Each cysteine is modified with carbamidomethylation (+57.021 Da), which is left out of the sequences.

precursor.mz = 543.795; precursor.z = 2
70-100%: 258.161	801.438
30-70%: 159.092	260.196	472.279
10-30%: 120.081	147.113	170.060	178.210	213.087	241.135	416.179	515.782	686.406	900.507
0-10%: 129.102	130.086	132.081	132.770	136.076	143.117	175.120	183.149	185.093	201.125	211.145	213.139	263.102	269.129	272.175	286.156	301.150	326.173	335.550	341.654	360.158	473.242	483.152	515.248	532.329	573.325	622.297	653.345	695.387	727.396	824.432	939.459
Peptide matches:
#1 WVDITPDIK - 99%
Modified residues: none
Share of listed intensity explained: 59%
Cleavages seen: 7 of 8
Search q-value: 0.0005
Protein match: ADP-ribose pyrophosphatase, mitochondrial (LOC113498801, A0A7E5W364)
Position in protein: 250-258
Observed mass: 1085.575 Da
Interpreted peaks: 129.10 y_1-H2O+ | 130.09 y_1-NH3+ | 147.11 y_1+ | 159.09 Imm-W | 185.09 internal PD-CO | 213.09 internal PD | 258.16 a_2+ | 260.20 y_2+ | 286.16 b_2+ | 326.17 internal PDI | 472.28 y_4+ | 573.33 y_5+ | 686.41 y_6+ | 801.44 y_7+ | 900.51 y_8+

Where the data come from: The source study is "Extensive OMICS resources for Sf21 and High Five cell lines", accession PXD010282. Organisms in this study: Spodoptera frugiperda and Trichoplusia ni. Experimental condition: strain: High Five; material: cells; extract: tryptic peptides, high pH reversed-phase prefractionated; method: MaxQuant Andromeda peak list, HCD FTMS. Protease for the digest: trypsin. Where isotope peaks gave a fragment's charge, it was converted to its singly charged m/z.